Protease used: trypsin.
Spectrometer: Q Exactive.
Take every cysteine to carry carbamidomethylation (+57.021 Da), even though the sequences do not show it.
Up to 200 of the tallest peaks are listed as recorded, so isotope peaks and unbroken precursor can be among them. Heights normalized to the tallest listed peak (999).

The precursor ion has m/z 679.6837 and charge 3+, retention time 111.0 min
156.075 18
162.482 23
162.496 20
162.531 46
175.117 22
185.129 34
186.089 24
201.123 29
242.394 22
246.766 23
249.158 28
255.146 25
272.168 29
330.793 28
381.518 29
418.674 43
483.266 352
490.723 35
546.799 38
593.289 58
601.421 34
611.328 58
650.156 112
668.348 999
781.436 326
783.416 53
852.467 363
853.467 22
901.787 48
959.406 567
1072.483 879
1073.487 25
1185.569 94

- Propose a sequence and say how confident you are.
  DQDRDISELIALGQPNPR
Estimated probability: 99%
Could also be: none

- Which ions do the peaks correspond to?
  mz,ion
175.117,y1
185.129,int. IA
201.123,int. IS
255.146,y2-NH3
272.168,y2
483.266,y4
593.289,b10++
611.328,y5
668.348,y6
781.436,y7
852.467,y8
853.467,y8 iso1
959.406,b8
1072.483,b9
1073.487,b9 iso1
1185.569,b10

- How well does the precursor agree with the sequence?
  The calculated m/z comes out at 679.6835, for an error of +0.3 ppm.